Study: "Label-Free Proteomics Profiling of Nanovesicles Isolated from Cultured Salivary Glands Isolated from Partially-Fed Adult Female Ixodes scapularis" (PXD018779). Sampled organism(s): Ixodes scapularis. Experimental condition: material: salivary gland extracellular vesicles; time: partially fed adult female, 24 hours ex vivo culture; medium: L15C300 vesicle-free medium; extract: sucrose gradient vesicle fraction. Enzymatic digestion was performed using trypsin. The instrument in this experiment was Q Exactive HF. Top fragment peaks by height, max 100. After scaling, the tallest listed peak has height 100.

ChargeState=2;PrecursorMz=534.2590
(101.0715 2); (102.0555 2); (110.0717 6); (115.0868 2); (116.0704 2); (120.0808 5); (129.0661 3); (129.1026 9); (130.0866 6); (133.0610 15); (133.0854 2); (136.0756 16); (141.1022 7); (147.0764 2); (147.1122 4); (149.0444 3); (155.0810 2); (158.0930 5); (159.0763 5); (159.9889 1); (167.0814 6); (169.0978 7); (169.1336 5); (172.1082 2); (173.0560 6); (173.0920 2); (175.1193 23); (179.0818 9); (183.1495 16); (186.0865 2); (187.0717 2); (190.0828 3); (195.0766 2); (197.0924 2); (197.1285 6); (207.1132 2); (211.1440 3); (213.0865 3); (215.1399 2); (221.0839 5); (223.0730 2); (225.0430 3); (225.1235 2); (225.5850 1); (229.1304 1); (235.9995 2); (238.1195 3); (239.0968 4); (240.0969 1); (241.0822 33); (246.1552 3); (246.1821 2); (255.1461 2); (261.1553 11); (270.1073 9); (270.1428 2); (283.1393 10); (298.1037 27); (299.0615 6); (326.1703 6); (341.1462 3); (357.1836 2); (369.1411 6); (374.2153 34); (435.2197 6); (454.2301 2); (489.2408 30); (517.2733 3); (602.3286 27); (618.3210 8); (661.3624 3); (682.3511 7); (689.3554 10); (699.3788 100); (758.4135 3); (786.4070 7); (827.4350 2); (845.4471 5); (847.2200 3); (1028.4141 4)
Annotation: 101.07 is Imm-Q | 102.06 is Imm-E | 129.07 is internal GA | 141.10 is internal AP-CO | 158.09 is y1-NH3 | 159.08 is internal EG-CO | 169.10 is internal AP | 175.12 is y1 | 183.15 is internal PL-CO | 187.07 is internal EG | 211.14 is internal PL | 213.09 is a2 | 223.07 is b2-H2O | 229.13 is y2-NH3 | 241.08 is b2 | 246.16 is y2 | 270.11 is a3 | 298.10 is b3 | 326.17 is internal PLD | 341.15 is a4 | 369.14 is b4 | 374.22 is y3 | 454.23 is internal PLDQ | 489.24 is y4 | 602.33 is y5 | 682.35 is y6-NH3 | 699.38 is y6 | 827.44 is y8
Peptide candidates:
1. [Gln->pyro-Glu]-QEGAPLDQAR, 0.99
Mods: cyclisation to pyroglutamate on the N-terminus
Formula: C44H70N14O17
Theoretical neutral mass: 1066.5043 Da
Error: -0.8 ppm
Source protein: Annexin (A0A4D5S1V7)
Location: 157-166
Residues whose order the peaks leave open: Q1-E2